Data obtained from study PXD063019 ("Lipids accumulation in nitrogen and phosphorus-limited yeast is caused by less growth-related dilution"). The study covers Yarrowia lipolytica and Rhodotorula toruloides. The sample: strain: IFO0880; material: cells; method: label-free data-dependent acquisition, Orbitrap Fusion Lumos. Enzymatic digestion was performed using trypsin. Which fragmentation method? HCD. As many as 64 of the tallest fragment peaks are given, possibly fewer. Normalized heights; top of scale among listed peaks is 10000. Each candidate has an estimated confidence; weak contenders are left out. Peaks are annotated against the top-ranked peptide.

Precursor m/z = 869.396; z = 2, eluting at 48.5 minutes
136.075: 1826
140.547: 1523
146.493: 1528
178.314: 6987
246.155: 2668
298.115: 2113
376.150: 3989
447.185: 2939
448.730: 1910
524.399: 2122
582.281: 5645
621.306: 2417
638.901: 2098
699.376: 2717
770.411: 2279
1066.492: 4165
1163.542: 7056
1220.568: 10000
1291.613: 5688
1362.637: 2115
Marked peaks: y2 +AR (246.155), y5 +PYD (621.306), y10 (1066.492), y11 +P (1163.542), y11++ (582.281), y12 +G (1220.568), y13 +A (1291.613), y14 +A (1362.637), b3 +DPY (376.150), b4 +A (447.185), Y immonium (136.075)
Assignment: DPYAAGPPGGYAPYDAR
Confidence: fairly confident, 90%
PTMs: none | Molecular formula: C79H108N20O25 | Residues the ladder does not order: D1-Y3, P8-A12, P13-D15, A16-R17